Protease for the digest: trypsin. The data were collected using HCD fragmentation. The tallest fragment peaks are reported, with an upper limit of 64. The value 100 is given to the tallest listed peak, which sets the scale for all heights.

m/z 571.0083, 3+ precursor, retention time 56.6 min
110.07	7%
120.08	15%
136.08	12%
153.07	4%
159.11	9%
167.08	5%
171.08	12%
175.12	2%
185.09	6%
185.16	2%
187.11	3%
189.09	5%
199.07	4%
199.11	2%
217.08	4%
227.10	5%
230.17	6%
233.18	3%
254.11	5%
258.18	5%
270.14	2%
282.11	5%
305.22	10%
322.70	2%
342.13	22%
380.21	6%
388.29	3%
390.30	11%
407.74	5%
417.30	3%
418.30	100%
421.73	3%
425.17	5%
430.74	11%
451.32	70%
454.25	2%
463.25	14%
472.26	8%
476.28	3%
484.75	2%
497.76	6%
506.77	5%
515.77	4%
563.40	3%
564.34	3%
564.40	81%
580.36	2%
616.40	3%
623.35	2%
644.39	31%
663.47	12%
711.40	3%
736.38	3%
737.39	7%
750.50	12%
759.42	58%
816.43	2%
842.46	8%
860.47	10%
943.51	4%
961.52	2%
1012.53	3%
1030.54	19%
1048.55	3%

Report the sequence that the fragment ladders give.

With m/z 571.0083 and charge 3+, the precursor has a neutral mass of 1710.003 Da.

y series, read from the C-terminus, beginning at water plus a proton (19.018):
y1 451.32: +432.30 = K(+304.21)
y2 564.40: +113.08 = L/I
y3 663.47: +99.07 = V
y4 750.50: +87.03 = S
Whole peptide (MH+) minus the last y ion: 960.51 = unidentified residues

For the b series, read from the N-terminus and start from a proton (1.007):
b1 418.30: +417.29 = L/I with the terminal +304.21
b3 644.39: +226.09 = possibly E + P
b4 759.42: +115.03 = D
b5 860.47: +101.05 = T
b6 961.52: +101.05 = T
b7 1048.55: +87.03 = S
Gap from the last b ion to MH+ - H2O: 644.45 = unidentified residues

Reading, N- to C-terminus: (tmtpro)-L[226.09 Da]DTTSVLK(tmtpro) (unresolved stretches are given as masses). I and L are not distinguished.

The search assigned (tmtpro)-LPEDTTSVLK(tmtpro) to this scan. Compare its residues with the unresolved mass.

226.09 Da is PE, whose residues add up to 226.095.
Calculated mass 1710.006 Da; observed 1710.003 Da.

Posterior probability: 99%
Annotated peaks:
  159.11 internal SV-CO
  171.08 internal TS-H2O
  187.11 internal SV
  189.09 internal TS
  199.07 internal DT-H2O
  199.11 internal PE-CO
  217.08 internal DT
  227.10 internal PE
  305.22 tag ion
  342.13 internal PED
  390.30 a1
  418.30 b1
  451.32 y1
  564.40 y2
  616.40 a3
  644.39 b3
  663.47 y3
  750.50 y4
  759.42 b4
  842.46 b5-H2O
  860.47 b5
  943.51 b6-H2O
  961.52 b6
  1030.54 b7-H2O
  1048.55 b7